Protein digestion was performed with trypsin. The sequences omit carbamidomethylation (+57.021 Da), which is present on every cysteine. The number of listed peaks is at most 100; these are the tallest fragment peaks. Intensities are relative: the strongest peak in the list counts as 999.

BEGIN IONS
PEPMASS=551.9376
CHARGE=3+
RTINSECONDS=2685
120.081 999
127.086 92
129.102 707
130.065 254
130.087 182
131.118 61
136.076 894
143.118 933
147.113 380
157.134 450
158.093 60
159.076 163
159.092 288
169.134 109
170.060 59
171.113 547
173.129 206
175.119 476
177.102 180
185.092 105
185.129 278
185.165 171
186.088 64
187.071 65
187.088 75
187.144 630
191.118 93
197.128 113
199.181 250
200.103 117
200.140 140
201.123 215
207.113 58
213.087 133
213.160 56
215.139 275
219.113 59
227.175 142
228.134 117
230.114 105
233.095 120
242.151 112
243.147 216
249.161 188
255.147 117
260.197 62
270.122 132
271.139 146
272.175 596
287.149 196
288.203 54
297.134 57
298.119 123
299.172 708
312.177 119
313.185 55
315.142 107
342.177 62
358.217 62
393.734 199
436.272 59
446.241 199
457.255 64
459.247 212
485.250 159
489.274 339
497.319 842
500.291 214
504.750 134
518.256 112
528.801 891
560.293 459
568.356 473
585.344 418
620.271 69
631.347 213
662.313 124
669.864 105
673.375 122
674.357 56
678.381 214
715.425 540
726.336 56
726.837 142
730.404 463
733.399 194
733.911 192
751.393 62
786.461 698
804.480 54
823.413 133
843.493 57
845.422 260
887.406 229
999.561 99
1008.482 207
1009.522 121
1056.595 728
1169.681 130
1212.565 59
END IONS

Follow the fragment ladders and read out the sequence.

The neutral mass is 1652.791 Da for the 3+ precursor at m/z 551.9376.

Series: y; read from: C-terminus; start: water plus a proton (19.018):
y1 175.119: +156.101 = R
y2 312.177: +137.058 = H
y3 459.247: +147.070 = F
y4 560.293: +101.046 = T
y5 673.375: +113.082 = L/I
y6 730.404: +57.029 = G
y7 845.422: +115.018 = D
y8 1008.482: +163.060 = Y
y10 1212.565: +204.083 = perhaps F + G (order unknown)
Interval from the last y ion to the full peptide (MH+): 441.23 = an open gap

b-ion ladder, read starting at the N-terminus, from a single proton (1.007):
b2 185.129: +184.122 = perhaps A + L/I (order unknown)
b3 313.185: +128.056 = Q

Joining the ladders at b 313.185 and y 1212.565: 129.06 = E

That gives <gap 184.122>QE<gap 204.083>YDGLTFHR; these steps do not settle the rest. Read L as L or I.

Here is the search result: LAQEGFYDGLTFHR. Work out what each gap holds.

Gap 184.122 -> LA (184.121)
Gap 204.083 -> GF (204.090)
The peptide's calculated mass is 1652.795 Da.

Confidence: 0.99
Labelled peaks: immonium F at 120.081 | immonium Y at 136.076 | y1 at 175.119 | y6 at 730.404 | y4 at 560.293 | a2 at 157.134 | b2 at 185.129 | y7 at 845.422 | y3 at 459.247 | y8 at 1008.482 | y12-NH3++ at 726.837 | y8++ at 504.750 | y11-H2O++ at 662.313 | y5 at 673.375 | y2 at 312.177 | y1-NH3 at 158.093 | y10 at 1212.565 | y12-H2O++ at 726.336 | b3 at 313.185